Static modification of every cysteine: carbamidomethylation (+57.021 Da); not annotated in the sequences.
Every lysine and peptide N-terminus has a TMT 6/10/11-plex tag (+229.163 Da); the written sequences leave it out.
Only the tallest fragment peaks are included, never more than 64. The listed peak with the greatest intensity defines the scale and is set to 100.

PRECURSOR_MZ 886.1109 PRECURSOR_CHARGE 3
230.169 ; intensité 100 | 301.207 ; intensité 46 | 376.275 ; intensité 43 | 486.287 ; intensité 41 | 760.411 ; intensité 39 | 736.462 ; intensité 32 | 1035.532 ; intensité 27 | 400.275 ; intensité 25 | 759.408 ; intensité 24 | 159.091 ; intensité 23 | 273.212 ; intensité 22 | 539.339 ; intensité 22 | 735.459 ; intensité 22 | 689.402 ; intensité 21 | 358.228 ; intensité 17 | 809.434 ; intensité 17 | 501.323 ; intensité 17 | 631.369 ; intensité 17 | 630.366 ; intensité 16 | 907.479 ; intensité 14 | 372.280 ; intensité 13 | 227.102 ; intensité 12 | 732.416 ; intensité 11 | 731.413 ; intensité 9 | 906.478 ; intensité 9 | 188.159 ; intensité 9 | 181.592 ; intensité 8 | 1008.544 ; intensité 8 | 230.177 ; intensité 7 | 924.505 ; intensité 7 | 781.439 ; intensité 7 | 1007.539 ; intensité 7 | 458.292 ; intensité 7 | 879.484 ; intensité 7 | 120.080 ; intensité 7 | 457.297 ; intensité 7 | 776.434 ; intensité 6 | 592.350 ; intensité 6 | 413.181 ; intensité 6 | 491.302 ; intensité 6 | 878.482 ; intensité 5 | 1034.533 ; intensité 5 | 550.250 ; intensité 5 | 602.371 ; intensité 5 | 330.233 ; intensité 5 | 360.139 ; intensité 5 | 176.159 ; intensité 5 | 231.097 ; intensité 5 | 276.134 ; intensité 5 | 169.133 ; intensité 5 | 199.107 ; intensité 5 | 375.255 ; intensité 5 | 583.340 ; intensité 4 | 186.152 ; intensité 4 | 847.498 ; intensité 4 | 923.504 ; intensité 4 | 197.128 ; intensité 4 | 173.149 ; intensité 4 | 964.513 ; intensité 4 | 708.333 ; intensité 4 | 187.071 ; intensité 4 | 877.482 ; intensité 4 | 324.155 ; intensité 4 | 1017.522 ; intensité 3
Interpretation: QQPPEPEWIGDGESTSPTDK
Match confidence: near certain
Other possibilities: nothing close
Calculated monoisotopic mass: 2655.3070 Da; Mass error: +1.5 ppm; Share of listed intensity explained: 46%; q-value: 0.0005; Observed mass: 2655.311 Da; Order taken from the database: P4-E5, P6-E7, W8-E13
Labelled peaks: y1+ (376.275); y2+ (491.302); y3+ (592.350); y4+ (689.402); y5+ (776.434); y6+ (877.482); y7+ (964.513); b1+ (358.228); b2+ (486.287); b3+ (583.340); b5+ (809.434); b7+ (1035.532); y5-NH3+ (759.408); b7-H2O+ (1017.522); a1+ (330.233); a2+ (458.292); a5+ (781.439); a7+ (1007.539); internal-PPE (324.155); internal-PEW (413.181); internal-PPEPE (550.250); imm(W) (159.091); cleaved tag (230.169); a7+ iso1 (1008.544)

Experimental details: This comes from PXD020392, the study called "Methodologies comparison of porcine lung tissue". Organism: Sus scrofa domesticus. Conditions of this sample: material: lung tissue; tmt mix: control and hydrogen sulfide inhalation lung samples; fraction: fraction 4. Digested with trypsin. Run on Orbitrap Fusion Lumos, fragmented with HCD.